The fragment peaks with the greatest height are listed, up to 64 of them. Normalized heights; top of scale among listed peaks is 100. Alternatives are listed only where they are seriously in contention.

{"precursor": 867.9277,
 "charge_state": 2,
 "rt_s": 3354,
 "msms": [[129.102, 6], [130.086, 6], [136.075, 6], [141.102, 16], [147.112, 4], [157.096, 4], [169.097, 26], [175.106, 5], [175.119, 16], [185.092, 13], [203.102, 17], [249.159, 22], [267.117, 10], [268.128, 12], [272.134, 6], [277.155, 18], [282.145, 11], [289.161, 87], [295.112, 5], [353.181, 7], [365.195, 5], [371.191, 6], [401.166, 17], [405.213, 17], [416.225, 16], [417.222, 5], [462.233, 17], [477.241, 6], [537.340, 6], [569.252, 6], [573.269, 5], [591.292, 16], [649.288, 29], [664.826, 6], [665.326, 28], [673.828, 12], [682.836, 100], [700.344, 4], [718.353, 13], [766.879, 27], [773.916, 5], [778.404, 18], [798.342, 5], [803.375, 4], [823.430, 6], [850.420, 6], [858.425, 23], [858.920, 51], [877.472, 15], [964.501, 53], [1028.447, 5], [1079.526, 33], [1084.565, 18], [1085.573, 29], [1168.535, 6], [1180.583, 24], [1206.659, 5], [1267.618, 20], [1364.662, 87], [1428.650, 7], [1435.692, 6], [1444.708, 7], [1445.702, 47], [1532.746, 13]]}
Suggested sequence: TTPAPSTN[Deamidated]SVLSTSTNR - 99%
Precursor error: -1.3 ppm | Explained intensity: 65% | Species: Mus musculus | Order not fixed by the main ion series: S12-T13, S14-T15
Peak identities: 175.119 y1+, 289.161 y2+, 477.241 y4+, 665.326 y6+, 778.404 y7+, 877.472 y8+, 964.501 y9+, 1079.526 y10+, 1180.583 y11+, 1267.618 y12+, 1364.662 y13+, 682.836 y13++, 1435.692 y14+, 718.353 y14++, 1532.746 y15+, 766.879 y15++, 203.102 b2+, 371.191 b4+, 272.134 y2-NH3+, 673.828 y13-H2O++, 185.092 b2-H2O+, 282.145 b3-H2O+, 353.181 b4-H2O+, 175.106 a2+, 858.920 precursor-H2O++, 141.102 int(PA-CO), 169.097 int(PA), 401.166 int(PSTN[Deamidated]), 569.252 int(PAPSTN[Deamidated])

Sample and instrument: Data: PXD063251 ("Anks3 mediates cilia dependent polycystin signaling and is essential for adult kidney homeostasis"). The sample was taken from Mus musculus. The sample: strain: Pkd1 flox/flox; Pax8rtTA; TetOCre; material: primary kidney cell culture; extract: anti-Anks3 immunoprecipitate, 75 kDa gel band. The protein sample was treated with trypsin for digestion. Analysis was carried out on Q Exactive Plus.